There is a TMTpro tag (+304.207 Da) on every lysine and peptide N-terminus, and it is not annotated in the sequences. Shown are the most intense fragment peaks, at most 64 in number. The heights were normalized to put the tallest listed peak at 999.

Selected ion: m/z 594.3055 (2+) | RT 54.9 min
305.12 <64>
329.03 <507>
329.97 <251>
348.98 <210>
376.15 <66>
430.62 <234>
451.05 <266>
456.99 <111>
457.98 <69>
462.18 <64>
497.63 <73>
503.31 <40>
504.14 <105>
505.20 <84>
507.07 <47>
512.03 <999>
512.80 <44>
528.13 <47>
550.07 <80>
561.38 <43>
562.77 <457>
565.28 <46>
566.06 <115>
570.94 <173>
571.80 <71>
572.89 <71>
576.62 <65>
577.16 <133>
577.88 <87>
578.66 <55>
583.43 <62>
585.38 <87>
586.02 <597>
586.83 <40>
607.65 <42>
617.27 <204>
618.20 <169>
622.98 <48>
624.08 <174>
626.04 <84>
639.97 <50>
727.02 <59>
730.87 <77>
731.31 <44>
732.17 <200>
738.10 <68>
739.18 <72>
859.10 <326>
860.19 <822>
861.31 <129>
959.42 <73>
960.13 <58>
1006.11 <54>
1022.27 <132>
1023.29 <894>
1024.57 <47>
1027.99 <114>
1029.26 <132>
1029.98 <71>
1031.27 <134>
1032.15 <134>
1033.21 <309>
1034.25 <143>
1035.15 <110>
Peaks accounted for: 329.03 is y(2) +YM(+15.99), 456.99 is y(3) +Q, 570.94 is y(4) +N, 376.15 is b(1) +A, 504.14 is b(2) +Q, 617.27 is b(3) +L, 731.31 is b(4) +N, 859.10 is b(5) +Q, 1022.27 is b(6) +Y, 585.38 is p-18^2, 586.02 is p-17^2, 571.80 is y(4) isotope
Putative IDs:
1) AQLNQYM(+15.99)	very high
Calculated monoisotopic mass: 1186.5977 Da | Precursor error: -1.1 ppm | Intensity explained: 23% | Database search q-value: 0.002 | Neutral mass: 1186.596 Da | Termini: one end was not made by the enzyme

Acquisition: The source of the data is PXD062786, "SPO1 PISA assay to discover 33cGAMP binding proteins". organism=Bacillus phage SPO1. The study asks which proteins in Bacillus phage SPO1-infected cell lysate bind the bacterial immune signal 3′3′-cGAMP, as part of discovering the anti-CBASS protein Acb4. Lysates were incubated with buffer, 3′3′-cGAMP or 3′3′-cGG, heated across a temperature gradient, and the soluble proteins were compared by TMT-multiplexed proteome integral solubility alteration (PISA) proteomics. Conditions of this sample: material: phage-infected cell lysate; extract: soluble protein after heat treatment (PISA); multiplexed conditions: buffer control, 3′3′-cGAMP 200 µM, 3′3′-cGG 200 µM; heat gradient 48–58 °C. Protein cleavage by trypsin. Spectra were acquired by CID fragmentation; the instrument was Orbitrap Eclipse. Fragment tolerance: 0.5 m/z.